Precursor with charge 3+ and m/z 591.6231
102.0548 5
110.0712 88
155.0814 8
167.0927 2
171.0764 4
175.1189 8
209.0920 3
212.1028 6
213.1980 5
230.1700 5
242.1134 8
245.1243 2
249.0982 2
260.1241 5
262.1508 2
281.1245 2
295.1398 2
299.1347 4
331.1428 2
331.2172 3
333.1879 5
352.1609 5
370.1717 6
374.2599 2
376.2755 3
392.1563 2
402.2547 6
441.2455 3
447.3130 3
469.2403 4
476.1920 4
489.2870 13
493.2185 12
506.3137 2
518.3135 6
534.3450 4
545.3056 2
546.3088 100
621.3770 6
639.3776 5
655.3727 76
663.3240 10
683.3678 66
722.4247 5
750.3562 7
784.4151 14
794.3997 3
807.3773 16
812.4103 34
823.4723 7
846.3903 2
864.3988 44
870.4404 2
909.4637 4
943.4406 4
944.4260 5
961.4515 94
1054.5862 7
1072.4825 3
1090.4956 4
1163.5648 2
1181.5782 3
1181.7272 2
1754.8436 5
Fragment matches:
y1 175.1189
y2 262.1508
y3 333.1879
y4 493.2185
y6 663.3240
y7 750.3562
y8 807.3773
y9 864.3988
y10 961.4515
y11 1090.4956
b1 331.2172
b2 402.2547
b3 489.2870
b4 546.3088
b5 683.3678
b6 812.4103
b7 909.4637
b11 1181.5782
y2-17 245.1243
y4-17 476.1920
y9-18 846.3903
y10-18 943.4406
y10-17 944.4260
y11-18 1072.4825
b6-18 794.3997
b11-18 1163.5648
a2 374.2599
a4 518.3135
a5 655.3727
a6 784.4151
int(PG) 155.0814
int(PGG) 212.1028
int(PGGS) 299.1347
int(AVC[Carbamidomethyl]) 331.1428
int(PGGSA) 370.1717
int(PGGSAV) 469.2403
imm E 102.0548
imm H 110.0712
tag ion 230.1700
Peptide matches: {"[TMT6plex]-TASGHEPGGSAVC[Carbamidomethyl]ASR": "99%"}
Modified residues: a TMT 6/10/11-plex tag on the N-terminus and carbamidomethylation on C13; Molecular formula: C68[13C]4H118N23[15N]O26S; Share of listed intensity explained: 88%; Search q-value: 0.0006; Measured neutral mass: 1771.847 Da; Order not fixed by the main ion series: none

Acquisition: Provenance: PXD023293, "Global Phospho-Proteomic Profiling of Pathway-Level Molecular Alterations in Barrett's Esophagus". The sample originates from Homo sapiens. Conditions of this sample: material: esophageal biopsy; multiplexed: Barrett's esophagus, paired adjacent normal and non-Barrett's control biopsies. The digest was prepared with trypsin. The data come from Q Exactive HF-X. Fragments with a clear isotope pattern were recalculated as singly charged ions.